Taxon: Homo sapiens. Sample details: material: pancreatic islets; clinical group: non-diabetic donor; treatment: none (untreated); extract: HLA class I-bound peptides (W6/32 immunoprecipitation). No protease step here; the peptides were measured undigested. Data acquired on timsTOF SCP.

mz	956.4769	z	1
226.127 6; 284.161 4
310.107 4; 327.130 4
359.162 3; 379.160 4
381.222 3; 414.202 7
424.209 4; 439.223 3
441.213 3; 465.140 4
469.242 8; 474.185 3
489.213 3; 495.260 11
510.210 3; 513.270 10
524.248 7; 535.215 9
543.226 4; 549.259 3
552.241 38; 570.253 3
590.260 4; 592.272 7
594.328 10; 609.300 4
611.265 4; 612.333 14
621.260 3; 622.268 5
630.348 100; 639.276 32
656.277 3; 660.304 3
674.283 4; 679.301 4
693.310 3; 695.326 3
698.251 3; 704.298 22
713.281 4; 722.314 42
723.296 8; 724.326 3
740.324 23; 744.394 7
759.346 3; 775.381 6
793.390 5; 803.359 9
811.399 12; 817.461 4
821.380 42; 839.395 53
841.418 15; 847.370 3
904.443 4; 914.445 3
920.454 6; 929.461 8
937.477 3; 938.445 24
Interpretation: DPNPQSTVV
Chance of being right: 0.99
Alternatives: none in contention
Modifications: none
Monoisotopic mass: 955.4611 Da
Precursor error: +8.9 ppm
Matched intensity: 65%
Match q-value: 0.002
From protein: DNA-directed RNA polymerase II subunit RPB1 (POLR2A, P24928)
Location: 1178-1186
Species: Homo sapiens
Neutral mass: 955.470 Da
Residues whose order the peaks leave open: D1-P2, P4-Q5
Fragment matches:
327.13 b3+
414.20 int. PQST
513.27 int. PQSTV
524.25 a5+
535.22 b5-NH3+
552.24 b5+
612.33 y6-H2O+
621.26 b6-H2O+
630.35 y6+
639.28 b6+
722.31 b7-H2O+
723.30 b7-NH3+
740.32 b7+
744.39 y7+
811.40 a8+
821.38 b8-H2O+
839.40 b8+
938.45 prec-H2O+